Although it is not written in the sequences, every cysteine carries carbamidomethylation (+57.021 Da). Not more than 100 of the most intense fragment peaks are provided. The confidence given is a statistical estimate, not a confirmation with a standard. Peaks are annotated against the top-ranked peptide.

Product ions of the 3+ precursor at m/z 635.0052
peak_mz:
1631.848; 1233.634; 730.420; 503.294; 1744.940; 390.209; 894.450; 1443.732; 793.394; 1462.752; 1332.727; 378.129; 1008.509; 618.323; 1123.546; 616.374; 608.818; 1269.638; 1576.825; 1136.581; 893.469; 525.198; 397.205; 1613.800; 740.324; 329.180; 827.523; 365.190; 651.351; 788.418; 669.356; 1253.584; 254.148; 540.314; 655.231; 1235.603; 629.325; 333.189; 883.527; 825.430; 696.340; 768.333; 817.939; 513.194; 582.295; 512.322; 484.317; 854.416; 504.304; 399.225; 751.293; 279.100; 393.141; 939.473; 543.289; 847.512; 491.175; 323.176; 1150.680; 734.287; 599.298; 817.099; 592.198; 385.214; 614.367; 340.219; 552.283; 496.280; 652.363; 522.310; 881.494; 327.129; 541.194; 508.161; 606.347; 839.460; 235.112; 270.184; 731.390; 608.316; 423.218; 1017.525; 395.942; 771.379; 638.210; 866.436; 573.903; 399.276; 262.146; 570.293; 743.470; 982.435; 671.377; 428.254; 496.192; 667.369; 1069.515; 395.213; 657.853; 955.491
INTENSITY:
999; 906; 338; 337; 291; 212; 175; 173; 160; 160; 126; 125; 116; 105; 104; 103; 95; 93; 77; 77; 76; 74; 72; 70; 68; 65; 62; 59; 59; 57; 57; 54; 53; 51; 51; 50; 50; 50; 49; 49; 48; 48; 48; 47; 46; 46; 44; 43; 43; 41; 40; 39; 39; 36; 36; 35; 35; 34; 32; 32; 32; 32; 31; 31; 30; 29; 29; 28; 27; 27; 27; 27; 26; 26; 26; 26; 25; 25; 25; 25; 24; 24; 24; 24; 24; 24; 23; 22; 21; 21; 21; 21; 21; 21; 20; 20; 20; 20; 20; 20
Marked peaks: y3 +SMK 365.190, y6 +TMV 696.340, y7 +P 793.394, y7++ 397.205, y8 +T 894.450, y10 +NK 1136.581, y11 +P 1233.634, y12 +V 1332.727, y13++ +E 731.390, y15 +GI 1631.848, y16 +I 1744.940, b4 329.180, y11-H2O++ 608.316, y11-NH3++ 608.818, y12-H2O++ 657.853, y13-H2O 1443.732, b3-H2O 254.148, b7-H2O 652.363, b10-H2O++ 496.280, precursor-NH3+++ 629.325, internal GIEV 399.225, internal KTPT 428.254
Best candidate: GTIGIEVPNKTPTMVSMK
Estimated confidence: high, 99%
Modifications: none
Error: -0.9 ppm
Explained intensity: 46%
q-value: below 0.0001
From protein: DNA segregation ATPase FtsK/SpoIIIE, S-DNA-T family (SAMN05444388_106152, A0A1M5Q2U8)
Residues: 420-437
Protein's organism: Flavobacterium johnsoniae
Precursor neutral mass: 1901.994 Da
Residues the ladder does not order: G1-T2, N9-K10, T13-V15, S16-K18

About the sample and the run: The sample analysed here came from Flavobacterium johnsoniae. Proteolytic enzyme: trypsin. Instrument: timsTOF Pro.